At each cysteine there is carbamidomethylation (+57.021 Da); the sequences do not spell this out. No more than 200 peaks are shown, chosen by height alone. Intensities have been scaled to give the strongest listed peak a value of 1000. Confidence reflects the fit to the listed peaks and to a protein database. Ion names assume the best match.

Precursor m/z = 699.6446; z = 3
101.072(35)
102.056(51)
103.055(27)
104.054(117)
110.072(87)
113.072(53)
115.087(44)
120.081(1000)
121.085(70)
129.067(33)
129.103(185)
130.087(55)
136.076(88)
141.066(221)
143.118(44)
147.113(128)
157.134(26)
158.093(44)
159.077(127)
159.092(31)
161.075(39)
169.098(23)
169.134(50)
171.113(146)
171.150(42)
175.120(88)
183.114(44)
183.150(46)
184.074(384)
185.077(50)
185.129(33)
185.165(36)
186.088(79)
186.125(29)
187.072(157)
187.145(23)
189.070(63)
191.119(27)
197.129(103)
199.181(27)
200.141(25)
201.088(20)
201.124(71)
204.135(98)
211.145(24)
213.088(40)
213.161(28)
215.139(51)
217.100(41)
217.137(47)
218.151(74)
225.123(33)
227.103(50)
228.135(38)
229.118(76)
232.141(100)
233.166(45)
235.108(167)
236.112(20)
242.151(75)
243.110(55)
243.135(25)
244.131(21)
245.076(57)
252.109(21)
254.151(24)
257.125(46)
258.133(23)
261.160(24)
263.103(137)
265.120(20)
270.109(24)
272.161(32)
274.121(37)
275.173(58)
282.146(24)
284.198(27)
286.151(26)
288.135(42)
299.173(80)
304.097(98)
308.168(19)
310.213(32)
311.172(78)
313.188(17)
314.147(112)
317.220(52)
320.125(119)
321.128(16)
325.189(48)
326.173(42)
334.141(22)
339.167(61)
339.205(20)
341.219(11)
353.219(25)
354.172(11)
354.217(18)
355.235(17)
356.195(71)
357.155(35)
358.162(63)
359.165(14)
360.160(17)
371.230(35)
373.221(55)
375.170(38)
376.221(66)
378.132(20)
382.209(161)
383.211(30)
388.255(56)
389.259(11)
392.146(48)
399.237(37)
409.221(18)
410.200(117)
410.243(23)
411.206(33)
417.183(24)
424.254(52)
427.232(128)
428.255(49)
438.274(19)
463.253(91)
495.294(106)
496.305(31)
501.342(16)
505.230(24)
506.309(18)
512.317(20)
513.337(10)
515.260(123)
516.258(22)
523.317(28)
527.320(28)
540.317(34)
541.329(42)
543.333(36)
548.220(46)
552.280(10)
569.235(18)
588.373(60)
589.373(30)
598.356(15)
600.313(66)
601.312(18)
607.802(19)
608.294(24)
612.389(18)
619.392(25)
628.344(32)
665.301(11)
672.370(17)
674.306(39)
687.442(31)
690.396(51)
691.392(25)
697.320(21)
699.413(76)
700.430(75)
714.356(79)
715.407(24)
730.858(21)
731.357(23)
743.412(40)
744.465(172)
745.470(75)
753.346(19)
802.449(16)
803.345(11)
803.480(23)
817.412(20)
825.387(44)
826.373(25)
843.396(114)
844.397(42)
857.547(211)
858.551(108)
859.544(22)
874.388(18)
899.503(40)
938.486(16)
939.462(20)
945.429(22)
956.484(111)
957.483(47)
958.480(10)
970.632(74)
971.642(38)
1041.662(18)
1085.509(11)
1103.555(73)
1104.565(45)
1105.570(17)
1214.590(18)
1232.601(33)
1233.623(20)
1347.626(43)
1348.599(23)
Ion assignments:
ion	m/z
y1 +K	147.113
y2 +G	204.135
y3 +A	275.173
y4 +T	376.221
y5 +S	463.253
y6 +H	600.313
y7 +N	714.356
y8 +E	843.396
y9 +L	956.484
y10 +F	1103.555
y10++	552.280
y11 +E	1232.601
y12 +D	1347.626
y13++ +L	730.858
b2 +AD	187.072
b3 +F	334.141
y1-H2O	129.103
y1-NH3	130.087
y2-H2O	186.125
y8-H2O	825.387
y8-NH3	826.373
y9-NH3	939.462
y11-H2O	1214.590
y11-H2O++	607.802
y11-NH3++	608.294
a2	159.077
int DGM	304.097
int FDG	320.125
int LDE	358.162
int MLD	360.160
int DFD	378.132
int DEF	392.146
int DGML	417.183
int LDEF	505.230
immonium E	102.056
immonium M	104.054
immonium H	110.072
immonium F	120.081
immonium F iso1	121.085
int FDG iso1	321.128
int LDE iso1	359.165
y6 iso1	601.312
y13++ iso1	731.357
y8 iso1	844.397
y9 iso1	957.483
y9 iso2	958.480
y10 iso1	1104.565
y10 iso2	1105.570
Assignment: ADFDGMLDEFLENHSTAGK - very strong, 99%
Mods: none
Molecular formula: C90H133N23O33S
Calculated mass: 2095.9157 Da
Mass error: -1.8 ppm
Intensity explained: 33%
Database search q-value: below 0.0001
Residues the ladder does not order: A1-D2, D4-M6

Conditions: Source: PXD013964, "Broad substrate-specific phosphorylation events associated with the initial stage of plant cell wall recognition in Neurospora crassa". Origin (species): Neurospora crassa. The sample: strain: FGSC 2489; genotype: wild type; medium: Vogel's salts, pre-grown on 2% sucrose; treatment: D-xylose; dose: 2 mM; time: 2 minute. Digested with trypsin. The peptides were measured on Q Exactive.